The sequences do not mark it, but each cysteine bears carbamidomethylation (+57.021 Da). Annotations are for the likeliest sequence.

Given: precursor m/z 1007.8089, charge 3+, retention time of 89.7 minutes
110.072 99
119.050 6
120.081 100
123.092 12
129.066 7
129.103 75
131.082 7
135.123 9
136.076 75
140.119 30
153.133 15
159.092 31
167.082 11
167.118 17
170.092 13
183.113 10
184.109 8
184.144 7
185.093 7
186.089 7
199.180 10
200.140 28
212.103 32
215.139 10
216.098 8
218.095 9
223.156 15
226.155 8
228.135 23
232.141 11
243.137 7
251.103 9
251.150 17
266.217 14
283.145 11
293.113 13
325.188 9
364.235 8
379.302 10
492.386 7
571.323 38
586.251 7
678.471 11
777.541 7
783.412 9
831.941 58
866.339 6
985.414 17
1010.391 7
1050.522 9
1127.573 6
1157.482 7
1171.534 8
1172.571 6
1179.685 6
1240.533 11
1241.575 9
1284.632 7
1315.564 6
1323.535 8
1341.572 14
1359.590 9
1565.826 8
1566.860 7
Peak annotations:
153.133	y1
266.217	y2
379.302	y3
492.386	y4
678.471	y5
777.541	y6
1179.685	y9
1565.826	y12
783.412	y12++
831.941	y13++
866.339	b6
1010.391	b8
1157.482	b9
1359.590	b11
135.123	y1-H2O
1341.572	b11-H2O
251.103	a2
110.072	immonium H
120.081	immonium F
136.076	immonium Y
159.092	immonium W
Proposed sequence: DYWTYHGSFTTPPCEECIVWLLLK(+6.02), probability 90%
Mods: a heavy SILAC label on K24
Chemical formula: C135[13C]6H199N31O39S2
Calculated monoisotopic mass: 3020.4184 Da
Precursor mass error: -4.5 ppm
Bond coverage: 12 of 23
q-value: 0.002
Taxon: Mus musculus

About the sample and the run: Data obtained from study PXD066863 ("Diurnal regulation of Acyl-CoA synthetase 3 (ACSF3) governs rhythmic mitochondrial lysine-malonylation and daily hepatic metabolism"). The sample was prepared from Mus musculus. Liver extracts in 8 M urea with inhibitors, mixed with heavy SILAC reference, reduced, alkylated, LysC/trypsin digested, HLB desalted; anti-malonyl-lysine immunoaffinity enrichment; nanoLC C18 90-min gradient on Orbitrap Exploris 480. Sample details: material: liver; genotype: Acsf3 knockdown (sh-Acsf3); time: 21 hour; extract: anti-malonyl-lysine antibody enrichment; spike-in: heavy SILAC liver reference mix. Protein cleavage by trypsin. The instrument in this experiment was Orbitrap Exploris 480; ions were fragmented by HCD.